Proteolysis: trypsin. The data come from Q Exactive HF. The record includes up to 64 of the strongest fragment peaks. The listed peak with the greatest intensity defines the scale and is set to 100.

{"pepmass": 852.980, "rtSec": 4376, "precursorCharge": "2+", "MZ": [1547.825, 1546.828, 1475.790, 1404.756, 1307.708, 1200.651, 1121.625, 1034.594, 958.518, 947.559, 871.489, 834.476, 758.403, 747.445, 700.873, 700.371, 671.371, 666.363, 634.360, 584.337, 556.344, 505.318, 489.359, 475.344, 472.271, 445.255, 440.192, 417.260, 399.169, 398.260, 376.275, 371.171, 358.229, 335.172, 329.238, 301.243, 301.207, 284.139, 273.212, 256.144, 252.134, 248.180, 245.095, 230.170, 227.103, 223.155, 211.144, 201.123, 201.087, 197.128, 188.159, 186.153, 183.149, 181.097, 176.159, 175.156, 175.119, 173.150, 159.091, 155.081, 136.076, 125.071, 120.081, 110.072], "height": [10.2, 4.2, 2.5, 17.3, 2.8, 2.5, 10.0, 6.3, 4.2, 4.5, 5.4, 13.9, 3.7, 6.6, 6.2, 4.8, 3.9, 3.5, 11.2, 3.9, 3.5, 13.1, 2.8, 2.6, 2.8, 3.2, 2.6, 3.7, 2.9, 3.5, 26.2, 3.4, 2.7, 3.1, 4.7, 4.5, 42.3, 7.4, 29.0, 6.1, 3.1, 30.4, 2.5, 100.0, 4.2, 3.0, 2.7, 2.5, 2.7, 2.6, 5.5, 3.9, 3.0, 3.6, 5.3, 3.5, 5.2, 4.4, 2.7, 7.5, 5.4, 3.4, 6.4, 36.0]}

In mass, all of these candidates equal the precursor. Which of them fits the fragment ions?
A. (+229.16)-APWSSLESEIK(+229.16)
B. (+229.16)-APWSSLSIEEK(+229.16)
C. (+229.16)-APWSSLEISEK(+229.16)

Answer: B
Matched b and y fragment ions: 14 for A, 18 for B and 15 for C.

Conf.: 99%
What each peak is:
imm. W: 159.091
intact tag: 230.170
a1+: 273.212
b1+: 301.207
int(PWS): 371.171
y1+: 376.275
b2+: 398.260
y2+: 505.318
a3+: 556.344
b3+: 584.337
y3+: 634.360
b4+: 671.371
y4+: 747.445
b5+: 758.403
y5+: 834.476
b6+: 871.489
y6+: 947.559
b7+: 958.518
y7+: 1034.594
y8+: 1121.625
b9+: 1200.651
y9+: 1307.708
y10+: 1404.756